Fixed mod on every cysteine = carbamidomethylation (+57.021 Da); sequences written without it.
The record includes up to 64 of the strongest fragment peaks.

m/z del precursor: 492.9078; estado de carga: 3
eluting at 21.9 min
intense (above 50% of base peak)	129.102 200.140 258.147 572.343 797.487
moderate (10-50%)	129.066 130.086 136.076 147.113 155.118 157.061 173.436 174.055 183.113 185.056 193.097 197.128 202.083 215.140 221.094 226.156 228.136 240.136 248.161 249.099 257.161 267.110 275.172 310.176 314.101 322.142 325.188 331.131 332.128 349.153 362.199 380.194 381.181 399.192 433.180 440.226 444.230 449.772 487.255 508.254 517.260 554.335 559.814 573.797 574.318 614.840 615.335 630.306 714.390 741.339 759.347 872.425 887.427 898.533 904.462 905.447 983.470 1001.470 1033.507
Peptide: SNEIEW(kyn)ARPDQK, 90%
Formula: C62H97N19O23 | Calculated monoisotopic mass: 1475.7005 Da | Precursor mass error: +0.7 ppm | Cleavages seen: 8 of 11 | Organism: Fusobacterium nucleatum | Observed mass: 1475.702 Da | Order not shown by the fragments: S1-N2, A7-R8, P9-D10
Fragment annotation:
  129.10 y1-H2O+
  258.15 y2-NH3+
  147.11 y1+
  202.08 b2+
  257.16 y2-H2O+
  1033.51 y8+
  275.17 y2+
  517.26 y8++
  904.46 y7+
  714.39 y6+
  130.09 y1-NH3+
  185.06 b2-NH3+
  314.10 b3-NH3+
  887.43 y7-NH3+
  508.25 y8-H2O++
  331.13 b3+
  487.26 y4+
  573.80 y9++
  440.23 ARPD internal
  444.23 y7-NH3++

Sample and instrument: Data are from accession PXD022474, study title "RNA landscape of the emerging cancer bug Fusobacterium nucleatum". Sample origin: Fusobacterium nucleatum subsp. nucleatum ATCC 23726. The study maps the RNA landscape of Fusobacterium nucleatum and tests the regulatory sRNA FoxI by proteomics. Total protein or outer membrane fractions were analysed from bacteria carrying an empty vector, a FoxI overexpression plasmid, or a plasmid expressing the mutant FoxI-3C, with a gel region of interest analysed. Sample details: strain: ATCC 23726. Digested with trypsin. The peptide ions were fragmented by HCD; the mass spectrometer was Orbitrap Fusion.